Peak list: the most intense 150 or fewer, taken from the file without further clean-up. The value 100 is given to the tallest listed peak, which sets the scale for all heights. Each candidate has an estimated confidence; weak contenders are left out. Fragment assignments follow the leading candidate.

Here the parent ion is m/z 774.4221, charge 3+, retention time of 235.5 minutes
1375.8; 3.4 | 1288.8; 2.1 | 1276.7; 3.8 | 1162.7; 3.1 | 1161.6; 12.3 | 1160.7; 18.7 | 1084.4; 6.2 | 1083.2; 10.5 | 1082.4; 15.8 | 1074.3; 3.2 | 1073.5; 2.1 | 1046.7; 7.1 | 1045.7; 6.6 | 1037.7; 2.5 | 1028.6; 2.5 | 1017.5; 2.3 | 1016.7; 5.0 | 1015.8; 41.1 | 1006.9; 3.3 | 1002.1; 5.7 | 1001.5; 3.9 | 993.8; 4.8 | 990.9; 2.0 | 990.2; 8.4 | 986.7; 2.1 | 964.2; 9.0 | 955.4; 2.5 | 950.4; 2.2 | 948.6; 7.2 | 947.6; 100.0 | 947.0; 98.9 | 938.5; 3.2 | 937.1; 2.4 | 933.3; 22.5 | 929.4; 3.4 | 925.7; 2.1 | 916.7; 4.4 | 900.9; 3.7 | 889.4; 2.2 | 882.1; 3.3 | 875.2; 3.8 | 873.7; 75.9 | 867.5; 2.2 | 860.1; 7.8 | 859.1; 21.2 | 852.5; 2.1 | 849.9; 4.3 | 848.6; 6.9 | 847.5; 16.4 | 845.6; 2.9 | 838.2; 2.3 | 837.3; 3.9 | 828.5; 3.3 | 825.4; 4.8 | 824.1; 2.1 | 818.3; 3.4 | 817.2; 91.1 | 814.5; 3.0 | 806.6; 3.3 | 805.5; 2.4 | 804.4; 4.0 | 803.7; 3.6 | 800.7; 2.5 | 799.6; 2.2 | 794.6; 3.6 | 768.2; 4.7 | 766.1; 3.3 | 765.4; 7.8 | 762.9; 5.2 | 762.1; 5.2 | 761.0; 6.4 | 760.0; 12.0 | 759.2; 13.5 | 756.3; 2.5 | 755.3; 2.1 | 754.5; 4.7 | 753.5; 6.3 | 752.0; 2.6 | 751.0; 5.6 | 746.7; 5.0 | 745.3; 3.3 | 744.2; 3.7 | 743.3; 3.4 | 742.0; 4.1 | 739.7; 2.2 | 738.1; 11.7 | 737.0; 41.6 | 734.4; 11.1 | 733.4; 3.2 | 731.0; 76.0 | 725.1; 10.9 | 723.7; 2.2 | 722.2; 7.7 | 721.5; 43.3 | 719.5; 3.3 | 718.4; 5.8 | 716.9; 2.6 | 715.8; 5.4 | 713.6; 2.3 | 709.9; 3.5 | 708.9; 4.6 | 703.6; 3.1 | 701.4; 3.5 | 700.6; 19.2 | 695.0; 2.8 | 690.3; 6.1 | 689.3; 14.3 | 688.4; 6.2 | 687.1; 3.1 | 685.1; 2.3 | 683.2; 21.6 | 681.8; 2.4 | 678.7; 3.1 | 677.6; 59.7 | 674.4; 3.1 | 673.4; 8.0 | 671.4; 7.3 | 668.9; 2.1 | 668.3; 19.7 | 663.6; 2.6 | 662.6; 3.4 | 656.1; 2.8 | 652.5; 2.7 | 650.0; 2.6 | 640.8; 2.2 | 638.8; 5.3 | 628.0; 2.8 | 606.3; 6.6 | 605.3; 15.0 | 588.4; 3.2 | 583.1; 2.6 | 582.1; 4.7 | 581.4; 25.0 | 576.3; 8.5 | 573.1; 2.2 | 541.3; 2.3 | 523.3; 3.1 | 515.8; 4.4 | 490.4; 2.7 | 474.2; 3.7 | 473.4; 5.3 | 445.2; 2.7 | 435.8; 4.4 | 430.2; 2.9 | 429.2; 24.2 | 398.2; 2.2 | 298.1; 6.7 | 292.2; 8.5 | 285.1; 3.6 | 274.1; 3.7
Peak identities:
b12++	947.0
b10++	817.2
b14+++	731.0
b11++	873.7
b13+++	677.6
b13++	1015.8
y3	429.2
y12++	859.1
b8	1160.7
b5	847.5
b3	605.3
y5	689.3
b9++	759.2
b4	734.4
y2	292.2
y4	576.3
y14++	990.2
b5 isotope	848.6
b3 isotope	606.3
b7	1045.7
y5 isotope	690.3
y6	804.4
y8	1276.7
y9	1375.8
y3 isotope	430.2
b2	490.4
y6 isotope	805.5
Ranked matches:
#1 (tmt)-LFDELVVDK(tmt)DLFHC(cam)L	99%
Modified residues: a TMT 6/10/11-plex tag on the N-terminus, a TMT 6/10/11-plex tag on K9 and carbamidomethylation on C14
Formula: C102[13C]8H171N21[15N]2O29S
Theoretical neutral mass: 2320.2543 Da
Matched intensity: 46%

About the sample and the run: Organism(s): Rattus norvegicus. Sample conditions: strain: Han Wistar (RjHan:WI); time: 12 weeks on diet; diet: CDAA and CSAA animals mixed in one TMT plex. The proteins underwent trypsin digestion. Instrument: Orbitrap Fusion Lumos (fragmentation by CID). Fragment masses are of low resolution, good to about 0.5 m/z.